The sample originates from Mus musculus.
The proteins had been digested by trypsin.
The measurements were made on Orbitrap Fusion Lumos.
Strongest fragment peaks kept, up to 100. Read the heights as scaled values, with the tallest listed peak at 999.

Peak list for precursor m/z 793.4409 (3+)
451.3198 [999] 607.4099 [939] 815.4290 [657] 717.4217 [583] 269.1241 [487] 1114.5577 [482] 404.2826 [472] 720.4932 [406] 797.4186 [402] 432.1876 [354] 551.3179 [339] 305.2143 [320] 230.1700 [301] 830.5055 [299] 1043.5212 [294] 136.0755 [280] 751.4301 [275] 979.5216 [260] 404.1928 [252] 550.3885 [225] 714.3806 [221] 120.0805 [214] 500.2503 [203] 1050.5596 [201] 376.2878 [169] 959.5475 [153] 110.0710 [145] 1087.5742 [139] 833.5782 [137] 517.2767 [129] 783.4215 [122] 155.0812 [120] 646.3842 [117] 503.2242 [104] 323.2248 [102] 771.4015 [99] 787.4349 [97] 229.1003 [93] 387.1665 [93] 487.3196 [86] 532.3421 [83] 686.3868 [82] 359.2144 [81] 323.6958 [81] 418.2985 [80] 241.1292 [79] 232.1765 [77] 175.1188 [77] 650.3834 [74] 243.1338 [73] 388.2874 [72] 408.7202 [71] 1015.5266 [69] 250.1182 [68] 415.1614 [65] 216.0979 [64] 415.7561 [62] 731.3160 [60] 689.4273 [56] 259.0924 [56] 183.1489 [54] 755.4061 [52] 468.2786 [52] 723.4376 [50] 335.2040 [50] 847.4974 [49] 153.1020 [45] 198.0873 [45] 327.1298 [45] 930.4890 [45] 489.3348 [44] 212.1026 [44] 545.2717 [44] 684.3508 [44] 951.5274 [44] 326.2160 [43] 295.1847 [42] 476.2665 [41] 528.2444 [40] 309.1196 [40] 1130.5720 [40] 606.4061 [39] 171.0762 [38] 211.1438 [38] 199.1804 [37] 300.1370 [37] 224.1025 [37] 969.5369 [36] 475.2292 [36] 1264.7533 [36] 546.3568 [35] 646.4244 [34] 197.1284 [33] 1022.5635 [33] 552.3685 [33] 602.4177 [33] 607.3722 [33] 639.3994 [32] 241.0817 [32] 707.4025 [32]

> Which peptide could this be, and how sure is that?
[+304.2071]-VM[+15.9949]YTPMAPGNYLIGVK[+304.2071], almost certain

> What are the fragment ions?
136.0755 = imm(Y); 155.0812 = internal PG; 229.1003 = internal PM; 269.1241 = internal PGN; 300.1370 = internal PMA; 305.2143 = tag ion; 376.2878 = a1; 404.2826 = b1; 432.1876 = internal PGNY; 451.3198 = y1; 487.3196 = b2-CH4SO; 545.2717 = internal PGNYL; 550.3885 = y2; 551.3179 = b2; 607.4099 = y3; 650.3834 = b3-CH4SO; 686.3868 = a3; 714.3806 = b3; 720.4932 = y4; 751.4301 = b4-CH4SO; 787.4349 = precursor-H2O^3; 797.4186 = b4-H2O; 815.4290 = b4; 833.5782 = y5; 979.5216 = b6-CH4SO; 1015.5266 = a6; 1043.5212 = b6; 1050.5596 = b7-CH4SO; 1114.5577 = b7; 1264.7533 = y9

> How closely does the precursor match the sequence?
The expected m/z is 793.4418, making the error -1.1 ppm.

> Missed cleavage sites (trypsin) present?
No.

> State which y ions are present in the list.
y1, y2, y3, y4, y5 and y9.

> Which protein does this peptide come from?
Filamin-B (Flnb, Q80X90), residues 2440 to 2455.